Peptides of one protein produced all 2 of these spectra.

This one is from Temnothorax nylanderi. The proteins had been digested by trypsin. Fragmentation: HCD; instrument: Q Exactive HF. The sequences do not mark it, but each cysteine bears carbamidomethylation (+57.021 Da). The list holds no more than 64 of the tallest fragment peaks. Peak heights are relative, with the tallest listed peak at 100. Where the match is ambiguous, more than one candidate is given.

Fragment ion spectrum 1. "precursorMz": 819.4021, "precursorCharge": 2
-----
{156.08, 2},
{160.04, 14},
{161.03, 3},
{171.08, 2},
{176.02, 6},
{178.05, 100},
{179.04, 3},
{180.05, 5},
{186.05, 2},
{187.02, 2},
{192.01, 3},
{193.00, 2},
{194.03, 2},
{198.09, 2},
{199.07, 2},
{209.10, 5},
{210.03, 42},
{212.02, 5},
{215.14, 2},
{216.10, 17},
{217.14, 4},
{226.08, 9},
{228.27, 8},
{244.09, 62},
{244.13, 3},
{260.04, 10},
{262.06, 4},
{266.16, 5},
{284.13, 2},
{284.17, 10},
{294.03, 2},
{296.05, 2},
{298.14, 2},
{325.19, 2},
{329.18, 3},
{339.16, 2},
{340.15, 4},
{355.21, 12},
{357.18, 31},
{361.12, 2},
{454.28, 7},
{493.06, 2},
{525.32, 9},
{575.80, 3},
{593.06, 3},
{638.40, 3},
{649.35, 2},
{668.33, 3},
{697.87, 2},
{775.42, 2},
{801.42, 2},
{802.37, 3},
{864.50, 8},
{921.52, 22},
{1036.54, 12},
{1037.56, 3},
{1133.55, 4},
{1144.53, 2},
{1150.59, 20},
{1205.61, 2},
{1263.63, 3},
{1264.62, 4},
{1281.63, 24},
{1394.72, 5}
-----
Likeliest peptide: NEIMNDGPELAVAHK
Estimated probability: 99%
Peaks accounted for:
209.10 internal AH
216.10 a2
226.08 b2-H2O
244.09 b2
266.16 y2-H2O
284.13 internal GPE
284.17 y2
329.18 a3
339.16 b3-H2O
340.15 b3-NH3
355.21 y3
357.18 b3
361.12 internal MND
454.28 y4
525.32 y5
575.80 y11 2+
638.40 y6
864.50 y8
921.52 y9
1036.54 y10
1150.59 y11
1263.63 y12-H2O
1281.63 y12
1394.72 y13

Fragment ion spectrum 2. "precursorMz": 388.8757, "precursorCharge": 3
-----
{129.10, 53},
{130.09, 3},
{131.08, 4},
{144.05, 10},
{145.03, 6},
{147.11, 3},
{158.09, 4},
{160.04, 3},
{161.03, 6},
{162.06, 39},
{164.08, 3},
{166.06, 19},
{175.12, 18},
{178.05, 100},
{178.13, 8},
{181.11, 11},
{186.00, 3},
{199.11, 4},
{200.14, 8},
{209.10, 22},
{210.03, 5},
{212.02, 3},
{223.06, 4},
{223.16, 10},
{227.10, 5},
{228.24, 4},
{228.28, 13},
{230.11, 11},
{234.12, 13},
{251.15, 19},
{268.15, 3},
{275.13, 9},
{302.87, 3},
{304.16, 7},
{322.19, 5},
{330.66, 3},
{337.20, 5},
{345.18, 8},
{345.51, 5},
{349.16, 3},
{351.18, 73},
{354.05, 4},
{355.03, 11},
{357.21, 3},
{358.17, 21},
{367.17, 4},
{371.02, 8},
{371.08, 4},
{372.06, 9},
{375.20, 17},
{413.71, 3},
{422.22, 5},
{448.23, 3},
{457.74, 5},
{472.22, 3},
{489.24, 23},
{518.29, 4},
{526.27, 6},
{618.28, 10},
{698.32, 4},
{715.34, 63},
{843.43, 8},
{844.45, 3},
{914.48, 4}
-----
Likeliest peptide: LHAKPENAER
Estimated probability: 99%
Peaks accounted for:
158.09 y1-NH3
175.12 y1
223.16 a2
251.15 b2
304.16 y2
322.19 b3
337.20 internal HAK
349.16 y6-H2O 2+
351.18 y9 3+
358.17 y6 2+
375.20 y3
413.71 y7-NH3 2+
422.22 y7 2+
457.74 y8 2+
472.22 y4-NH3
489.24 y4
526.27 y9 2+
618.28 y5
698.32 y6-NH3
715.34 y6
843.43 y7
914.48 y8

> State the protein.
Pheromone-binding protein Gp-9 (DBV15_09922, A0A4V3S9U5, Temnothorax longispinosus).

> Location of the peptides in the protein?
LHAKPENAER (371-380), NEIMNDGPELAVAHK (565-579).

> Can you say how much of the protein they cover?
25 out of 634 residues (4%).